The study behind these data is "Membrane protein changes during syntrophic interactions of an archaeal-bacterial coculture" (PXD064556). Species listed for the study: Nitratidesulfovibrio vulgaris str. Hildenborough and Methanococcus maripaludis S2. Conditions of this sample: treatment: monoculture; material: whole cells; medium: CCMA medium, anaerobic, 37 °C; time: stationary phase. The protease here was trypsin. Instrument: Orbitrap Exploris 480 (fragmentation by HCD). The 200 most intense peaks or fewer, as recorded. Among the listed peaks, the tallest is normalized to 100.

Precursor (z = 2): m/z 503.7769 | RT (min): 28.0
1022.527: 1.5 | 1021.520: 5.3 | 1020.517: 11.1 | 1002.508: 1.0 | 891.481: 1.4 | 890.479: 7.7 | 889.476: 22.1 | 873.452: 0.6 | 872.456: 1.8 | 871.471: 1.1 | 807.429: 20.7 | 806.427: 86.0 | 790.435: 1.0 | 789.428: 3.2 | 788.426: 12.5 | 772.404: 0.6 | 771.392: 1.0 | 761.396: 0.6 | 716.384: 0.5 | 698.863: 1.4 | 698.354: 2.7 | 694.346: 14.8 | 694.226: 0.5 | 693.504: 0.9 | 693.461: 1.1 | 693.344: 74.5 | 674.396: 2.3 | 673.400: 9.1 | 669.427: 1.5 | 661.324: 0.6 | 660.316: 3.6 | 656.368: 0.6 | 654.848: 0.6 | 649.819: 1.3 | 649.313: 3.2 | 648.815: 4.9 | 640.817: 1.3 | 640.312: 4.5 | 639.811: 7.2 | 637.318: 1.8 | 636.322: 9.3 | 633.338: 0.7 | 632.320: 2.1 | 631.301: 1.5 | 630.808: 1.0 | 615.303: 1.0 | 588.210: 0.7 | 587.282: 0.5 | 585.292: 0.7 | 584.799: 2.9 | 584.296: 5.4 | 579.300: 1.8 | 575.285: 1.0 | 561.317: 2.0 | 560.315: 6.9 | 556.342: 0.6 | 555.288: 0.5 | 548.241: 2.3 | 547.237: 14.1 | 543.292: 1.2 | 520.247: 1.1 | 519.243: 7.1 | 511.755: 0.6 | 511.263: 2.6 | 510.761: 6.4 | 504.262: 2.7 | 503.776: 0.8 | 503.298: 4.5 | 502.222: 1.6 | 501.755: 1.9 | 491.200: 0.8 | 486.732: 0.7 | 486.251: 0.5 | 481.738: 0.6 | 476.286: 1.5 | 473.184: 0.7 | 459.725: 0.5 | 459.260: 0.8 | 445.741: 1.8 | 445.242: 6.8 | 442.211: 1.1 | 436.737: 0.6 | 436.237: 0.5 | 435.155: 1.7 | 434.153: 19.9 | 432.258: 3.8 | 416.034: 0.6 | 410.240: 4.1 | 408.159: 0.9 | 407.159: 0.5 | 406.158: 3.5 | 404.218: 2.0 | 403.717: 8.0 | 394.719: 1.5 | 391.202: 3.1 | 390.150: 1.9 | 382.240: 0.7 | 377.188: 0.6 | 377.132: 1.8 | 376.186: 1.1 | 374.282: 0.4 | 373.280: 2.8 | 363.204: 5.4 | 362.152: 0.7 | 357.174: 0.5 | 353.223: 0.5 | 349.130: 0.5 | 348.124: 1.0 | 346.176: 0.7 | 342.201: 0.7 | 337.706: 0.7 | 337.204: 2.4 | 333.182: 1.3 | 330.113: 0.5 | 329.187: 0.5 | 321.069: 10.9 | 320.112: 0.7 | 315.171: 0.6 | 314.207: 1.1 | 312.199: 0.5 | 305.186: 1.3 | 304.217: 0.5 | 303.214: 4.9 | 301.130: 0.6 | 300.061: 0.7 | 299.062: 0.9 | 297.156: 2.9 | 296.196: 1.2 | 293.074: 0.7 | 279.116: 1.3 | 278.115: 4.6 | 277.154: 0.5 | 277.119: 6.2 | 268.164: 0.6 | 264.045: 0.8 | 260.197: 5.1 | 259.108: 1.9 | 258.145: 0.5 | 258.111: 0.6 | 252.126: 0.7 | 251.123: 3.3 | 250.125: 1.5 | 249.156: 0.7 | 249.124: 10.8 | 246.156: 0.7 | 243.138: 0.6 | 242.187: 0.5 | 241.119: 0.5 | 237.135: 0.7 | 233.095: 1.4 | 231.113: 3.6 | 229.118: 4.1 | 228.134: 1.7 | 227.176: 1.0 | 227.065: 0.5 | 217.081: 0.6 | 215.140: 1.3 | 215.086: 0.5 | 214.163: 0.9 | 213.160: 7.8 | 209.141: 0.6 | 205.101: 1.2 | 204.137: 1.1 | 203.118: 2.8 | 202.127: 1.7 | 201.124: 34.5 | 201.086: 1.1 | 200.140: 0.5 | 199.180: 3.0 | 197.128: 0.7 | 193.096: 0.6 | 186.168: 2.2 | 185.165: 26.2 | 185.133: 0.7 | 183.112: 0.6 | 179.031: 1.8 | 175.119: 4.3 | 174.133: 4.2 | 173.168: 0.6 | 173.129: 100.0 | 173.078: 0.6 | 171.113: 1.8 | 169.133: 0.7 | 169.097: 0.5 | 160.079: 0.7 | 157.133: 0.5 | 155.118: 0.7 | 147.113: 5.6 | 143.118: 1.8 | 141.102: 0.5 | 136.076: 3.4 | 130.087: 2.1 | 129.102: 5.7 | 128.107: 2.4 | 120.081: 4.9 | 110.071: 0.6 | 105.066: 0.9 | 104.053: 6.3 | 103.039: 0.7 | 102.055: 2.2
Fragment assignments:
mz,ion
147.11,y1 +K
260.20,y2 +L
373.28,y3 +L
806.43,y8
403.72,y8++
201.12,b2 +LS
519.24,b6
129.10,y1-H2O
130.09,y1-NH3
242.19,y2-H2O
183.11,b2-H2O
357.17,b4-H2O
173.13,a2
503.78,precursor++
199.18,int. LL-CO
227.18,int. LL
229.12,int. DL
174.13,a2 13C
202.13,b2 13C
374.28,y3 13C
404.22,y8++ 13C
520.25,b6 13C
807.43,y8 13C
Ranked matches:
- LSSSSGDLLK: 0.90
Modified residues: none; Formula: C42H75N11O17; Monoisotopic mass: 1005.5342 Da; Precursor error: +5.0 ppm; Explained intensity: 36%; Backbone bonds with an ion: 5 of 9; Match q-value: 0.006; Source protein: Methyl-accepting chemotaxis protein, putative (DVU_3035, Q726S1); Position in protein: 465-474; Protein's organism: Nitratidesulfovibrio vulgaris; Precursor neutral mass: 1005.539 Da; Residues whose order the peaks leave open: L1-S2, S3-G6
Probably mixed in: LVEFMTDLQEKR (3+, m/z 503.60): y1 175.12, b2 213.16, y2 303.21, b3 342.20, y3 432.26, y4 560.32, y5 673.40, y6 788.43, y7 889.48, y8 1020.52